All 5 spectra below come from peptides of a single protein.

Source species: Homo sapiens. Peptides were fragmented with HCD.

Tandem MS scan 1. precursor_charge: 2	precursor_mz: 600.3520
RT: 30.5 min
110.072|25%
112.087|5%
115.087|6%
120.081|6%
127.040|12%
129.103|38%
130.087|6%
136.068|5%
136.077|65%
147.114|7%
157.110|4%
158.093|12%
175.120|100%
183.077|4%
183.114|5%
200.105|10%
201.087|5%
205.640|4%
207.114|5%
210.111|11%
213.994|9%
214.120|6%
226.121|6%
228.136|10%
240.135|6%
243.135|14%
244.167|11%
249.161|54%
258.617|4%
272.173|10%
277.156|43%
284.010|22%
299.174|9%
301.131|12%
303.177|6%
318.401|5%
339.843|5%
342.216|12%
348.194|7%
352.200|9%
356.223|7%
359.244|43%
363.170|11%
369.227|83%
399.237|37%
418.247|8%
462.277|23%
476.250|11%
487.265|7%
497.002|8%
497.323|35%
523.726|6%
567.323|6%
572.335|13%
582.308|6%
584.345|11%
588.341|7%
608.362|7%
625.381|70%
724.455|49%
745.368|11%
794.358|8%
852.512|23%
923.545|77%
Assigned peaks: 175.12 [y1]; 272.17 [y2]; 369.23 [y3]; 497.32 [y4]; 625.38 [y5]; 724.46 [y6]; 852.51 [y7]; 923.55 [y8]; 462.28 [y8++]; 277.16 [b2]; 348.19 [b3]; 476.25 [b4]; 157.11 [y1-H2O]; 158.09 [y1-NH3]; 352.20 [y3-NH3]; 608.36 [y5-NH3]; 418.25 [y7-NH3++]; 249.16 [a2]; 200.11 [internal AQ]; 228.14 [internal QV]; 299.17 [internal AQV]; 363.17 [internal YAQ]; 112.09 [imm. R-NH3]; 136.08 [imm. Y]
Best match: LYAQVQKPPR [0.99]

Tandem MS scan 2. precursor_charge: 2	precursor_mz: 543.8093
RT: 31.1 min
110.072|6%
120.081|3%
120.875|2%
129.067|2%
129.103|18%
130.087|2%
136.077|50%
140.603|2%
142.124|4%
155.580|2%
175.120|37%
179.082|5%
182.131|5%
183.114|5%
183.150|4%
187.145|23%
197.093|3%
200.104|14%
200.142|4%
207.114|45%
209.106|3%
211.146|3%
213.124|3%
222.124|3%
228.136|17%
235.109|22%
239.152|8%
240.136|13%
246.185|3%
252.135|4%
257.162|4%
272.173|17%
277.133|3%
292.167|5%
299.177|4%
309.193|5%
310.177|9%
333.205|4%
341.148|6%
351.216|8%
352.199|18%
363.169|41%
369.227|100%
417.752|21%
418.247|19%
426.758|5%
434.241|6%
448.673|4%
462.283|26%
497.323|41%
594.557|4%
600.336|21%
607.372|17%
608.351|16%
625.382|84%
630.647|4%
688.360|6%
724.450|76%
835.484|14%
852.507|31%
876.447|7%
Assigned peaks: 175.12 [y1]; 272.17 [y2]; 369.23 [y3]; 497.32 [y4]; 625.38 [y5]; 724.45 [y6]; 852.51 [y7]; 426.76 [y7++]; 462.28 [y8++]; 235.11 [b2]; 363.17 [b3]; 351.22 [y3-H2O]; 352.20 [y3-NH3]; 608.35 [y5-NH3]; 835.48 [y7-NH3]; 418.25 [y7-NH3++]; 207.11 [a2]; 200.10 [internal AQ]; 200.14 [internal QV-CO]; 228.14 [internal QV]; 257.16 [internal QK]; 136.08 [imm. Y]
Best match: YAQVQKPPR [0.99]

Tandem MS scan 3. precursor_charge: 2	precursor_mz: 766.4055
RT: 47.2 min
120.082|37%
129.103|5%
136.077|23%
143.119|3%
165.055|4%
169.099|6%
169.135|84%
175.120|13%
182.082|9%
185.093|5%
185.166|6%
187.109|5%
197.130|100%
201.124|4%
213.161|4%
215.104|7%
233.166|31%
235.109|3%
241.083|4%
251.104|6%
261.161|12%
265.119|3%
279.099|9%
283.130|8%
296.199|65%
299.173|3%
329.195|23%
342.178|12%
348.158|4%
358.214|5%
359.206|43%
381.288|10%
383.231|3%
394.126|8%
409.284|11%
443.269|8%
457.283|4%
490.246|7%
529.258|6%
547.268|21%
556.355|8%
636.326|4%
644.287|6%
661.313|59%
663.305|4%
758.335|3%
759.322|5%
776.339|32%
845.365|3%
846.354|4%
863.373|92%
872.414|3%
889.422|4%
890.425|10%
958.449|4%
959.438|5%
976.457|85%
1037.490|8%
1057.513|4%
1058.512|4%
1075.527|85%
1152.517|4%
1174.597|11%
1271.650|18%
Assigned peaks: 175.12 [y1]; 359.21 [y3]; 490.25 [y4]; 547.27 [y5]; 661.31 [y6]; 776.34 [y7]; 863.37 [y8]; 976.46 [y9]; 1075.53 [y10]; 1174.60 [y11]; 1271.65 [y12]; 636.33 [y12++]; 261.16 [b2]; 358.21 [b3]; 457.28 [b4]; 556.36 [b5]; 342.18 [y3-NH3]; 529.26 [y5-H2O]; 644.29 [y6-NH3]; 758.34 [y7-H2O]; 845.37 [y8-H2O]; 846.35 [y8-NH3]; 958.45 [y9-H2O]; 959.44 [y9-NH3]; 1057.51 [y10-H2O]; 233.17 [a2]; 169.14 [internal PV-CO]; 185.09 [internal PS]; 185.17 [internal VI-CO]; 197.13 [internal PV]; 201.12 [internal IS]; 213.16 [internal VI]; 296.20 [internal PVV]; 409.28 [internal LPVV]; 120.08 [imm. F]; 1058.51 [y10-H2O M+1]
Best match: FLPVVISDNGMPSR [0.99]

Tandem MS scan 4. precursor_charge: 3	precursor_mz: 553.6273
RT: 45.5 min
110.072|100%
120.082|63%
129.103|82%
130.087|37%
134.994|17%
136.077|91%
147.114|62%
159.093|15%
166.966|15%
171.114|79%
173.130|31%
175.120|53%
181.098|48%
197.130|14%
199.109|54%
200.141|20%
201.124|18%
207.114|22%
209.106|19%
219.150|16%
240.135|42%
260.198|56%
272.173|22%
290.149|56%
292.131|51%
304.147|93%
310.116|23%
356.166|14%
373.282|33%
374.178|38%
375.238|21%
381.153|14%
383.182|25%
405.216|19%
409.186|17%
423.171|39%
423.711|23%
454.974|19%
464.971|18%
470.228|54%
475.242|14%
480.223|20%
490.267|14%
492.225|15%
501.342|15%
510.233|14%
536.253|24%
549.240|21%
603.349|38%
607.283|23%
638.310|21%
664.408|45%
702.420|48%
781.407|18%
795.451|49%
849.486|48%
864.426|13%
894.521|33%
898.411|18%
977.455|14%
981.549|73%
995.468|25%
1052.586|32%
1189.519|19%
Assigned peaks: 147.11 [y1]; 260.20 [y2]; 373.28 [y3]; 501.34 [y4]; 664.41 [y5]; 795.45 [y6]; 894.52 [y7]; 981.55 [y8]; 1052.59 [y9]; 781.41 [y14++]; 199.11 [b2]; 470.23 [b5]; 607.28 [b6]; 304.15 [b6++]; 383.18 [b8++]; 864.43 [b9]; 995.47 [b10]; 129.10 [y1-H2O]; 130.09 [y1-NH3]; 181.10 [b2-H2O]; 374.18 [b8-H2O++]; 423.71 [b9-H2O++]; 977.46 [b10-H2O]; 171.11 [a2]; 173.13 [internal TV-CO]; 201.12 [internal TV]; 209.11 [internal HA]; 292.13 [internal YQ]; 310.12 [internal GDH]; 381.15 [internal GDHA]; 405.22 [internal YQI]; 409.19 [internal VGDH]; 423.17 [internal MYQ]; 536.25 [internal MYQI]; 110.07 [imm. H]; 136.08 [imm. Y]
Best match: PTVGDHASVMYQILK [0.99]

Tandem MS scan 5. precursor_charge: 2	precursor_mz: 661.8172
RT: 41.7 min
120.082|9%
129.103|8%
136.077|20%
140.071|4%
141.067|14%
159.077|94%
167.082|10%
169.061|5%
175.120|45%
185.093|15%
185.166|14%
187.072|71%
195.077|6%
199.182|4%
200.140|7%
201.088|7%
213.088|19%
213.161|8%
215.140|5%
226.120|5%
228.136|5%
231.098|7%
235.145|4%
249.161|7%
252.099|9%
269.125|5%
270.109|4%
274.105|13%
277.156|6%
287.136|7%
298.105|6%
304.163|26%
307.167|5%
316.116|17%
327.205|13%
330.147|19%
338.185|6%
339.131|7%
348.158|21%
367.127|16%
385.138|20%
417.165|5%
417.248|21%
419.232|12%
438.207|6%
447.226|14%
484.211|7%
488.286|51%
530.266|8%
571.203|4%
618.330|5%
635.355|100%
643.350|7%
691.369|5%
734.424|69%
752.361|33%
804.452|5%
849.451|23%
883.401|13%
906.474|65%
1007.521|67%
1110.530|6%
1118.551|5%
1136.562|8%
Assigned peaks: 175.12 [y1]; 304.16 [y2]; 417.25 [y3]; 488.29 [y4]; 635.36 [y5]; 734.42 [y6]; 849.45 [y7]; 906.47 [y8]; 1007.52 [y9]; 1136.56 [y10]; 187.07 [b2]; 316.12 [b3]; 417.17 [b4]; 287.14 [y2-NH3]; 618.33 [y5-NH3]; 1118.55 [y10-H2O]; 169.06 [b2-H2O]; 298.11 [b3-H2O]; 571.20 [b6-H2O]; 159.08 [a2]; 201.09 [internal AE]; 213.09 [internal ET-H2O]; 231.10 [internal ET]; 274.11 [internal TGD]; 120.08 [imm. F]
Best match: DAETGDVFAIER [0.99]

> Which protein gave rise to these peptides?
Cadherin-5 (CDH5, P33151).

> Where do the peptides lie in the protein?
DAETGDVFAIER (96-107), PTVGDHASVMYQILK (181-195), FLPVVISDNGMPSR (552-565), LYAQVQKPPR (684-693), YAQVQKPPR (685-693).

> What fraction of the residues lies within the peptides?
51 of 784 residues, which is 7%.